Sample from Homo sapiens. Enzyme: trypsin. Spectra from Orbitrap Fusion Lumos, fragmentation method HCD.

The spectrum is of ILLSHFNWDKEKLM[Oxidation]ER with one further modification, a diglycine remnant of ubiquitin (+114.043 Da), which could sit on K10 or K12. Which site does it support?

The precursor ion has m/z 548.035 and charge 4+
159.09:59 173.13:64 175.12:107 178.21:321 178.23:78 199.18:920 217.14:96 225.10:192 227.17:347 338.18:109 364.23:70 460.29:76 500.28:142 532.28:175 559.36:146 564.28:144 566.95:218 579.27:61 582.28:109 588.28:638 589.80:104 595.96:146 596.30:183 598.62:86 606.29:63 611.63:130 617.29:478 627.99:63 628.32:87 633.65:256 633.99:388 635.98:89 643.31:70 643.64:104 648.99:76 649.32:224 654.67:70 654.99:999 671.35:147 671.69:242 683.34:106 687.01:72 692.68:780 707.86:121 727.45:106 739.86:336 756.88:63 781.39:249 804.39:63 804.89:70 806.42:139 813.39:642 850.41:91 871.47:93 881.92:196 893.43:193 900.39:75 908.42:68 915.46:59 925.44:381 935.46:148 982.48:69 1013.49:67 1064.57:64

The modified residue is K12: ILLSHFNWDKEK[GG]LM[Oxidation]ER. Checked against y5+ at 806.42 and y6+ at 935.46: K12 fits, no fit for K10.

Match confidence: very strong, 98%
Annotated peaks:
159.09 imm(W)
175.12 y1+
199.18 a2+
225.10 int(SH)
227.17 b2+
338.18 int(LSH)
500.28 y4-CH4SO+
532.28 y7++
564.28 y4+
588.28 y12+++
589.80 y8++
617.29 y13+++
654.99 y14+++
692.68 y15+++
707.86 y10-CH4SO++
739.86 y10++
781.39 y11-CH4SO++
804.39 y11-H2O++
804.89 y11-H2O++ isotope
806.42 y5+
813.39 y11++
871.47 y6-CH4SO+
881.92 y12++
893.43 y13-CH4SO++
925.44 y13++
935.46 y6+